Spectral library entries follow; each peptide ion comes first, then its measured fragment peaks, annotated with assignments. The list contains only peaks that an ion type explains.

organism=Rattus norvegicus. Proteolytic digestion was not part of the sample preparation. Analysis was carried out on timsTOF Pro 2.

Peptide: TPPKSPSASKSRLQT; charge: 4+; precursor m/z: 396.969
<pre>
295.176,10 "internal PKS-H2O"
313.183,14 "internal PKS"
410.231,13 "y7(2+)"
493.270,12 "b5-H2O"
495.276,12 "y14(3+)"
529.281,20 "y10-NH3(2+)"
572.309,25 "y11-H2O(2+)"
591.316,12 "b6-NH3"
604.331,100 "y5"
636.352,11 "y12-H2O(2+)"
715.396,14 "y6-NH3"
732.434,37 "y6"
802.451,18 "y7-NH3"
819.462,66 "y7"
890.501,29 "y8"
960.508,25 "y9-NH3"
977.531,20 "y9"
1074.586,98 "y10"
1144.600,11 "y11-NH3"
1161.607,100 "y11"
1272.674,48 "y12-NH3"
1289.711,52 "y12"
1386.745,22 "y13"
1465.788,20 "b14"
</pre>
Posterior probability: 99%

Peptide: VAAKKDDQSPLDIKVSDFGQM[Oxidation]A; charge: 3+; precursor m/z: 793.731
<pre>
413.201,1 "internal SPLD"
422.165,1 "y4"
569.229,2 "y5"
728.375,3 "b7"
771.305,2 "y7"
848.461,1 "b16(2+)"
856.443,2 "b8"
943.476,7 "b9"
998.454,1 "y9"
1153.620,4 "b11"
1226.580,1 "y11"
1268.653,7 "b12"
1269.638,2 "b12 13C"
1381.731,4 "b13"
1436.695,4 "y13"
1608.877,7 "b15"
1810.942,8 "b17"
1958.006,12 "b18"
2015.026,3 "b19"
2125.064,3 "b20-H2O"
2143.099,55 "b20"
2273.117,9 "b21-NH3"
2290.107,23 "b21"
2379.168,100 "precursor"
</pre>
Posterior probability: 99%

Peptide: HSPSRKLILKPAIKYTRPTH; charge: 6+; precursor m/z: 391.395
<pre>
354.174,10 "y3"
395.225,10 "y10(3+)"
403.732,14 "b7(2+)"
421.211,8 "internal YTR"
443.234,11 "y7-NH3(2+)"
451.741,7 "y7(2+)"
469.285,15 "internal PSRK"
508.283,9 "y8(2+)"
510.271,9 "y4"
582.363,15 "internal PSRKL"
594.307,8 "y5-NH3"
611.317,59 "y5"
695.447,19 "internal PSRKLI"
756.363,8 "y6-H2O"
774.384,100 "y6"
806.461,10 "b7"
891.545,30 "a8"
902.475,44 "y7"
919.548,17 "b8"
1015.559,16 "y8"
1086.607,31 "y9"
1183.661,30 "y10"
1311.760,9 "y11"
</pre>
Posterior probability: 99%

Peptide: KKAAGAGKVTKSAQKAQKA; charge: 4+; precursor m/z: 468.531
<pre>
515.296,44 "y16(3+)"
545.331,63 "y5"
551.992,47 "b17(3+)"
567.312,69 "b7-NH3"
580.337,41 "y11(2+)"
584.345,100 "b7"
644.375,20 "y12(2+)"
699.403,30 "y14-H2O(2+)"
712.442,24 "b8"
728.410,33 "y15-NH3(2+)"
763.917,20 "y16-NH3(2+)"
831.460,31 "y8"
1043.576,54 "y10-NH3"
1060.596,60 "y10"
1269.728,26 "y12-H2O"
1344.779,36 "y13"
1743.014,93 "y18"
1765.038,47 "b18-NH3"
</pre>
Posterior probability: 98%